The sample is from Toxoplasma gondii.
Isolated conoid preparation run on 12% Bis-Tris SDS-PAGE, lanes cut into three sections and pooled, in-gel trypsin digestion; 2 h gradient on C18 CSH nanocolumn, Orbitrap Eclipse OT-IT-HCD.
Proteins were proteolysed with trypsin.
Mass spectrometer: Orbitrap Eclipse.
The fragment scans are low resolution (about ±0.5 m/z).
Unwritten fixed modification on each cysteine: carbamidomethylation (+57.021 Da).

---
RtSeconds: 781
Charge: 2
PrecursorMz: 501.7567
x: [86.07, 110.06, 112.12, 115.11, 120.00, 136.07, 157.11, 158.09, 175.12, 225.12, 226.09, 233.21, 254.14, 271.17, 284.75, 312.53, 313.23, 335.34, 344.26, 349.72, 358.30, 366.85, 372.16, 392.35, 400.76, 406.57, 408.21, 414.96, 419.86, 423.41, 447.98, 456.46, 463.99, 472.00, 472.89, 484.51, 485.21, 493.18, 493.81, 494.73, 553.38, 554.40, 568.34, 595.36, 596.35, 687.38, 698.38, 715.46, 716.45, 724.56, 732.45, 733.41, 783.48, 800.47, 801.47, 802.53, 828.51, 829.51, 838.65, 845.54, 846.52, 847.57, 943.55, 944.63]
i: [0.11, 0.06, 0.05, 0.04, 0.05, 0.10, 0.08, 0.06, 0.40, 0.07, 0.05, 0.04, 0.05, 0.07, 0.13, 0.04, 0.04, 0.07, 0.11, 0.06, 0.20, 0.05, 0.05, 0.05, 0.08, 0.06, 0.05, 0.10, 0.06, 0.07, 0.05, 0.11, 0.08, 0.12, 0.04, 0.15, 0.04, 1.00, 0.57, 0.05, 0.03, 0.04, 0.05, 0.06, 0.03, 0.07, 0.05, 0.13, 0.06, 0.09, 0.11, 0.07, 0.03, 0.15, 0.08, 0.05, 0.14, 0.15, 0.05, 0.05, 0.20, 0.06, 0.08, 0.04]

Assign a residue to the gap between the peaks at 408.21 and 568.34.
A gap of 160.13 fits cysteine (C) with carbamidomethylation, residue mass 160.03.

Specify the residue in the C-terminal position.
R, arginine.

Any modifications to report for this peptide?
No modifications to list.

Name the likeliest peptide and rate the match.
RNHCFIR, secure

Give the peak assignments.
y(1) at 175.12; y(4) at 595.36; y(5) at 732.45; y(5)++ at 366.85; y(6) at 846.52; b(3) at 408.21; b(4) at 568.34; b(4)++ at 284.75; b(6) at 828.51; b(6)++ at 414.96; y(1)-H2O at 157.11; y(6)-NH3 at 829.51; b(2)-NH3 at 254.14; b(5)-NH3 at 698.38; a(5) at 687.38; a(6) at 800.47; b(5) or y(5)-NH3 at 715.46; prec-H2O++ at 493.18; Imm-L/I at 86.07; Imm-H at 110.06; y(6) isotope at 847.57

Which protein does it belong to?
Ribosomal protein RPL28 (RPL28, S8F371), residues 13 to 19.

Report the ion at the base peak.
The ion observed at m/z 493.18 is prec-H2O++. It represents the whole peptide after loss of water.

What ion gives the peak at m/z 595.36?
That's y(4) at m/z 595.36, in other words the last 4 residues (CFIR), charge 1+.